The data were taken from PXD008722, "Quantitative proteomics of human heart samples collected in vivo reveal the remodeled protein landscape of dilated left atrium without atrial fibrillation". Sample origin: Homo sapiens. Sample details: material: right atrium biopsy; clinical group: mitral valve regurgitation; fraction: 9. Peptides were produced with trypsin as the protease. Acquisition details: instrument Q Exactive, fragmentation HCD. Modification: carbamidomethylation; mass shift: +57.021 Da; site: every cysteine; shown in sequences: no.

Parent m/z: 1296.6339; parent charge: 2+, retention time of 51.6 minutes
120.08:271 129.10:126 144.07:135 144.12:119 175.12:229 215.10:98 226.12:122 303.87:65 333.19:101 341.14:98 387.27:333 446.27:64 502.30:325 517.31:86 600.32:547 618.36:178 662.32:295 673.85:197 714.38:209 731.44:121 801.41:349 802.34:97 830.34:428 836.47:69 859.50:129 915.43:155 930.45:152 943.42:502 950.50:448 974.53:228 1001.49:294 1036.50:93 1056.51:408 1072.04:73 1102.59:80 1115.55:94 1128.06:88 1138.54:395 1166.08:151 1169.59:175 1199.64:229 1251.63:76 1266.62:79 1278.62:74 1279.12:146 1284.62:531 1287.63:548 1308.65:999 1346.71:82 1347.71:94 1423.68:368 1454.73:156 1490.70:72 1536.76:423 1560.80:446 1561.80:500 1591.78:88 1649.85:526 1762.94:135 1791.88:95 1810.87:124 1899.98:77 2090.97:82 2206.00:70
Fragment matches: 175.12 y1, 387.27 y3, 502.30 y4, 714.38 y6, 801.41 y7, 930.45 y8, 1001.49 y9, 1138.54 y10, 1251.63 y11, 1308.65 y12, 1423.68 y13, 1536.76 y14, 1649.85 y15, 1762.94 y16, 1899.98 y17, 950.50 y17²⁺, 1072.04 y20²⁺, 1115.55 y21²⁺, 1166.08 y22²⁺, 830.34 b8, 943.42 b9, 1056.51 b10, 1169.59 b11, 1284.62 b12, 1454.73 b14, 1591.78 b15, 2090.97 b20, 2206.00 b21, 1266.62 b12-H2O, 662.32 b13-H2O²⁺, 915.43 a9, 1287.63 precursor-H2O²⁺, 120.08 Imm-F
Putative peptide: NFTSAGDHIIIDGLHAESPDDLVR, 0.99
Elemental formula: C112H174N32O39 | Calculated monoisotopic mass: 2591.2616 Da | Bonds covered: 18 of 23 | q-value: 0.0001 | Order taken from the database: N1-F2, A5-D7, P19-D20, L22-V23